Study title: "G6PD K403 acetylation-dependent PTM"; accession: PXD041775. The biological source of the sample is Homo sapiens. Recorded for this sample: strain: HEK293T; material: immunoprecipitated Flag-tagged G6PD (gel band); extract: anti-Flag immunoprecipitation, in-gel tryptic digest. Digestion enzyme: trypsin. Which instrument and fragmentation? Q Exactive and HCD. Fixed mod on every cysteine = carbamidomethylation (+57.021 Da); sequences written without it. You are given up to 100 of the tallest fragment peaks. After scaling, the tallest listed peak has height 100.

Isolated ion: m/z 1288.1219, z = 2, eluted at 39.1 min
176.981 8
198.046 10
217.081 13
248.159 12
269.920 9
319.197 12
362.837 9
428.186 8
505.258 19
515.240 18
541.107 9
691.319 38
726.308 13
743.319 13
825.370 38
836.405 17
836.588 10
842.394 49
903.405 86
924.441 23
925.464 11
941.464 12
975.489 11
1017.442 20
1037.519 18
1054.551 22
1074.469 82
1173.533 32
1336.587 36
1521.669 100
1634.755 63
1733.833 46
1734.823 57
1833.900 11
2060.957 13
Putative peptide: SEVQANNVVLGQYVGNPDGEGEATK (near certain, 99%)
Chemical formula: C108H171N31O42 | Theoretical neutral mass: 2574.2198 Da | Protein's organism: Homo sapiens | Measured neutral mass: 2574.229 Da | Specificity: one end was not made by the enzyme | Order not fixed by the main ion series: S1-E2, V3-A5, G11-Q12, P17-D18, G19-E20, G21-E22, T24-K25
Ions assigned:
y2	248.159
y3	319.197
y5	505.258
y7	691.319
y9	903.405
y10	1017.442
y11	1074.469
y12	1173.533
y13	1336.587
y15	1521.669
y16	1634.755
y17	1733.833
y20	2060.957
b2	217.081
b5	515.240
b7	743.319
b8	842.394
b9	941.464
b10	1054.551
b7-NH3	726.308
b8-NH3	825.370
b9-NH3	924.441
b10-NH3	1037.519
internal-QANN	428.186
y17 13C	1734.823